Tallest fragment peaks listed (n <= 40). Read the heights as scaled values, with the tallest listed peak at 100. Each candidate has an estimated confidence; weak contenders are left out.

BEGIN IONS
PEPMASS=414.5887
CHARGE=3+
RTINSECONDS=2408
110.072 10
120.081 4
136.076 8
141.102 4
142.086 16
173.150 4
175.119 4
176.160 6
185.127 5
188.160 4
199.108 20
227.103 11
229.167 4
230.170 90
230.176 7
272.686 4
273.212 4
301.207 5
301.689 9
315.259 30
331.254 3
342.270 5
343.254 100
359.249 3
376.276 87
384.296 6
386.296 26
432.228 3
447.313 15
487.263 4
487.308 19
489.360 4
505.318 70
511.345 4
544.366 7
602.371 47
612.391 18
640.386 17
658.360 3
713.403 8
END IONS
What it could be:
1. [TMT6plex]-LAPEPEK[TMT6plex] [very strong, 98%]
Modifications: a TMT 6/10/11-plex tag on the N-terminus and a TMT 6/10/11-plex tag on K7; Chemical formula: C51[13C]8H98N10[15N]2O16; Monoisotopic mass: 1240.7433 Da; Share of listed intensity explained: 80%; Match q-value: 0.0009; Protein match: Specifically androgen-regulated gene protein (SARG, Q9BW04); Organism: Homo sapiens; Neutral mass: 1240.744 Da; Residues the ladder does not order: A2-P3
Interpreted peaks: 343.254 (b1) | 230.170 (tag ion) | 376.276 (y1) | 505.318 (y2) | 602.371 (y3) | 315.259 (a1) | 386.296 (a2) | 199.108 (internal PE-28) | 487.308 (y2-18) | 612.391 (a4) | 640.386 (b4) | 227.103 (internal PE) | 301.689 (y3^2+) | 713.403 (y4-18) | 511.345 (b3) | 359.249 (y1-17)

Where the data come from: The sample was prepared from Homo sapiens. Enzyme used for proteolysis: trypsin. Setup: Q Exactive HF, HCD.